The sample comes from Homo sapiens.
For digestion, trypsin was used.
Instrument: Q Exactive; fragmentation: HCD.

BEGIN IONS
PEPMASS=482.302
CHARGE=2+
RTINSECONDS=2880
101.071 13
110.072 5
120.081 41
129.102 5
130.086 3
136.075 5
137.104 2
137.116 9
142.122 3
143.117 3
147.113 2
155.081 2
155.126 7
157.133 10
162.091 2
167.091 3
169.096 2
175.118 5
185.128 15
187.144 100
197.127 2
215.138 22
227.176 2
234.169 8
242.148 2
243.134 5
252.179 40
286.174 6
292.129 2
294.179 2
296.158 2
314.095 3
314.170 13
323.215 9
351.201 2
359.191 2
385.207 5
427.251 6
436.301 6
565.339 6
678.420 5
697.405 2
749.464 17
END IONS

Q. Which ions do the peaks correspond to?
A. 155.13 is y1, 252.18 is y2, 323.22 is y3, 436.30 is y4, 565.34 is y5, 678.42 is y6, 749.46 is y7, 215.14 is b2, 286.17 is b3, 137.12 is y1-H2O, 234.17 is y2-H2O, 197.13 is b2-H2O, 187.14 is a2, 157.13 is internal LA-CO, 169.10 is internal AP, 185.13 is internal LA, 243.13 is internal LE, 296.16 is internal ALE-H2O, 314.17 is internal ALE, 427.25 is internal LALE

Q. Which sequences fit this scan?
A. TLALELAPK(+8), 99%

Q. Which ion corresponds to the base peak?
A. The identity of the m/z 187.144 peak is a2: the first 2 residues (TL), charge 1+, minus CO.

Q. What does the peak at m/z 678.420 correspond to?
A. The signal at m/z 678.420 corresponds to y6, namely the last 6 residues (LELAPK), charge 1+.

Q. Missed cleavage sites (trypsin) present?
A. None present.

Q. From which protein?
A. Dehydrogenase/reductase SDR family member 2, mitochondrial (DHRS2, Q13268), residues 198 to 206.